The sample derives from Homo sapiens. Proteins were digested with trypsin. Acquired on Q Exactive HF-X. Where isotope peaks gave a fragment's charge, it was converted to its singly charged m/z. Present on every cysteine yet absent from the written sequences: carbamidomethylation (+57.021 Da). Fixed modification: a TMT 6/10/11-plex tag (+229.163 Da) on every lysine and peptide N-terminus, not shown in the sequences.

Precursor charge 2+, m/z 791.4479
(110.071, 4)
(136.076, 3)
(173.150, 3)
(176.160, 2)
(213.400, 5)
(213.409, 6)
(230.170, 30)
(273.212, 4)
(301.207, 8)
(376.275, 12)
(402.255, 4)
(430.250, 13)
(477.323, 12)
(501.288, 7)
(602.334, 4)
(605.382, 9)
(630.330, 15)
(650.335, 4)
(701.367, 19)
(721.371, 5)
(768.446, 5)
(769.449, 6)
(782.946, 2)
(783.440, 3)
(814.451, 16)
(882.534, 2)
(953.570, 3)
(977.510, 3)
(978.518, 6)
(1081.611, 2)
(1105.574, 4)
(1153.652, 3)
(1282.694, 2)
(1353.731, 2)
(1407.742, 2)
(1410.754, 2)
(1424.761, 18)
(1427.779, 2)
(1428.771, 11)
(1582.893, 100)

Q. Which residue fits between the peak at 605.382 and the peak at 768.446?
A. Delta = 163.064; match: tyrosine (Y) (residue mass 163.063).

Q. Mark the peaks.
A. 376.275 y1 | 477.323 y2 | 605.382 y3 | 768.446 y4 | 1081.611 y7 | 301.207 b1 | 430.250 b2 | 501.288 b3 | 630.330 b4 | 701.367 b5 | 814.451 b6 | 977.510 b7 | 1105.574 b8 | 273.212 a1 | 402.255 a2 | 602.334 a4 | 136.076 immonium Y | 230.170 intact tag

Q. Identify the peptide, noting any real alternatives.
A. AEAEALYQTK (secure, 99%)

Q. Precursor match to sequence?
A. Theory gives m/z 791.4481; the error is then -0.2 ppm.

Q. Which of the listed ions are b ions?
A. b1, b2, b3, b4, b5, b6, b7 and b8.

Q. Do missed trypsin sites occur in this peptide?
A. Count: 0.